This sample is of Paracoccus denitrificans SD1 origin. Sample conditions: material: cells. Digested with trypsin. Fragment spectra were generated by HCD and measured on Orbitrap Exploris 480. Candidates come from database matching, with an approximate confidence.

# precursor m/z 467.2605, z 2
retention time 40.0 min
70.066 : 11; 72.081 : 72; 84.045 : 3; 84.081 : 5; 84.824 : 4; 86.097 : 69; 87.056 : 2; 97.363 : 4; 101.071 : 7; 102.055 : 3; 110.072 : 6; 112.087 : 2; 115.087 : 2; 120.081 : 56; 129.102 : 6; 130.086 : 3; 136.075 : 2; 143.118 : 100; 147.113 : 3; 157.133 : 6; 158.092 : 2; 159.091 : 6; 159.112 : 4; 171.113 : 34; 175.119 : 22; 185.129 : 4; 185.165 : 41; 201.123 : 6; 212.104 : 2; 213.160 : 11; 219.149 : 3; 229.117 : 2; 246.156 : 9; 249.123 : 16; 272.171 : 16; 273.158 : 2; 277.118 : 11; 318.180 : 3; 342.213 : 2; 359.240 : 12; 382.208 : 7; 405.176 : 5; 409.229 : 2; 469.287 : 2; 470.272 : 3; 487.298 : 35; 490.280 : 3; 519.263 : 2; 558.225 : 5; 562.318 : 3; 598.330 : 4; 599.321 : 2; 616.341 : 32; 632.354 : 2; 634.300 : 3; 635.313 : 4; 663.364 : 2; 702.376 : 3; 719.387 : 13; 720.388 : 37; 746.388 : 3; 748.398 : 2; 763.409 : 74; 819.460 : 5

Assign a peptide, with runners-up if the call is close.
* AVFEQLAR, probability 0.99

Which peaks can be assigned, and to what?
72.081: imm. V, 84.045: imm. E-H2O, 86.097: imm. L/I, 101.071: imm. Q, 102.055: imm. E, 112.087: imm. R-NH3, 120.081: imm. F, 143.118: a2, 157.133: int LA-CO, 158.092: y1-NH3, 171.113: b2, 175.119: y1, 185.129: int LA, 246.156: y2, 249.123: int FE-CO, 277.118: int FE, 318.180: b3, 342.213: y3-NH3, 359.240: y3, 382.208: y6^2, 405.176: int FEQ, 469.287: y4-H2O, 470.272: y4-NH3, 487.298: y4, 598.330: y5-H2O, 616.341: y5, 746.388: y6-NH3, 763.409: y6

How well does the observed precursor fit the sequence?
Computed m/z 467.2613, giving -1.6 ppm error.

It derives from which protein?
3-hydroxyacyl-CoA dehydrogenase (Pden_4792, A1BBF9), residues 384 to 391.

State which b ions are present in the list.
b2 and b3.